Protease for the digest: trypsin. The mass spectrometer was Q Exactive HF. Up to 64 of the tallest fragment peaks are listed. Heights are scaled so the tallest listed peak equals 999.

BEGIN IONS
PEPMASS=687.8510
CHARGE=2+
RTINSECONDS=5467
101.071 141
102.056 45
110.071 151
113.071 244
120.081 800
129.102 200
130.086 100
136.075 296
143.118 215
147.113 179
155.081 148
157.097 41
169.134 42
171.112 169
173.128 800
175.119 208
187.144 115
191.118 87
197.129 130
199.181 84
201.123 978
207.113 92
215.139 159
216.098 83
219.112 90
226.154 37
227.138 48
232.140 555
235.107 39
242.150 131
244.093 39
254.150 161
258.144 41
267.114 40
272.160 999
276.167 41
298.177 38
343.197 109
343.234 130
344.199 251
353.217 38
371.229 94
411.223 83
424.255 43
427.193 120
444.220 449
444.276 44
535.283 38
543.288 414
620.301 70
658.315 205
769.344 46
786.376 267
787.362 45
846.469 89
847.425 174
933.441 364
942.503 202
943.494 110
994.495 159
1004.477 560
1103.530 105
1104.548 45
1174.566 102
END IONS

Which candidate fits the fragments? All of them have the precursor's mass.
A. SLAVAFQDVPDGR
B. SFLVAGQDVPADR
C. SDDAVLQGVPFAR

A, sequence SLAVAFQDVPDGR. Matching b and y ions: 11 for A, 2 for B and 2 for C.

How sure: confident
Assignments: 272.160 is b3 | 201.123 is b2 | 120.081 is imm(F) | 173.128 is a2 | 1004.477 is y9 | 232.140 is y2 | 444.220 is y4 | 543.288 is y5 | 933.441 is y8 | 786.376 is y7 | 143.118 is internal AV-CO | 175.119 is y1 | 658.315 is y6 | 171.112 is internal AV | 254.150 is b3-H2O | 101.071 is imm(Q) | 242.150 is internal AVA | 343.234 is a4 | 197.129 is internal VP | 427.193 is y4-NH3 | 371.229 is b4 | 219.112 is internal AF | 191.118 is internal AF-CO | 216.098 is internal QD-CO | 769.344 is y7-NH3 | 424.255 is b5-H2O | 169.134 is internal VP-CO | 244.093 is internal QD | 353.217 is b4-H2O